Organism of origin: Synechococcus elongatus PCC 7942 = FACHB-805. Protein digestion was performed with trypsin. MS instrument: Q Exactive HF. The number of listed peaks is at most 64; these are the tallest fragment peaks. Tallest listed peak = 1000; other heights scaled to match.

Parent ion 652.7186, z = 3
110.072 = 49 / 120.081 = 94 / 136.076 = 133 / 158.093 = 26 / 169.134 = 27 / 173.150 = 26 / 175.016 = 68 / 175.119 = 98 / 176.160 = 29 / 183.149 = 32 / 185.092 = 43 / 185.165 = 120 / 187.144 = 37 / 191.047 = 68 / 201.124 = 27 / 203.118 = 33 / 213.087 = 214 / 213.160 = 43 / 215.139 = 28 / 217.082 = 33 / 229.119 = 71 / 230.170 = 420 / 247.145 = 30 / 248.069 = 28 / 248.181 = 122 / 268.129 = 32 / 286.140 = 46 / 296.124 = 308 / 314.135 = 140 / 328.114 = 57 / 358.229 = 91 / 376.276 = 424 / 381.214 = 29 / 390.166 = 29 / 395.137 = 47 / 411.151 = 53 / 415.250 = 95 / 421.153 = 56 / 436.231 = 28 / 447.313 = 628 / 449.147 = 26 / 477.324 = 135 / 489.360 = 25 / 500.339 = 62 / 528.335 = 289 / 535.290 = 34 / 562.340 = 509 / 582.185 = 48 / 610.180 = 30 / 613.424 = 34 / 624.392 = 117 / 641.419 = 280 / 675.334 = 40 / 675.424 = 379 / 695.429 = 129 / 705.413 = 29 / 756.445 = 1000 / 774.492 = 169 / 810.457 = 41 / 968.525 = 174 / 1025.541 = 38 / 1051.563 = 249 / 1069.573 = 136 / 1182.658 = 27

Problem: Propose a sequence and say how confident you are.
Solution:
* [TMT6plex]-QGLIDPDTIVIDAK[TMT6plex] (0.99)

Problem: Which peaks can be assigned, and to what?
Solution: 185.092 -> internal DP-CO, 185.165 -> internal IV-CO, 187.144 -> internal TI-CO, 201.124 -> internal ID-CO, 213.087 -> internal DP, 213.160 -> internal IV, 215.139 -> internal TI, 217.082 -> internal DT, 229.119 -> internal ID, 230.170 -> tag ion, 296.124 -> internal PDT-H2O, 314.135 -> internal PDT, 328.114 -> internal DPD, 358.229 -> b1, 376.276 -> y1, 415.250 -> b2, 447.313 -> y2, 500.339 -> a3, 528.335 -> b3, 562.340 -> y3, 613.424 -> a4, 624.392 -> b4-NH3, 641.419 -> b4, 675.424 -> y4, 756.445 -> b5, 774.492 -> y5, 968.525 -> b7, 1051.563 -> b8-H2O, 1069.573 -> b8, 1182.658 -> b9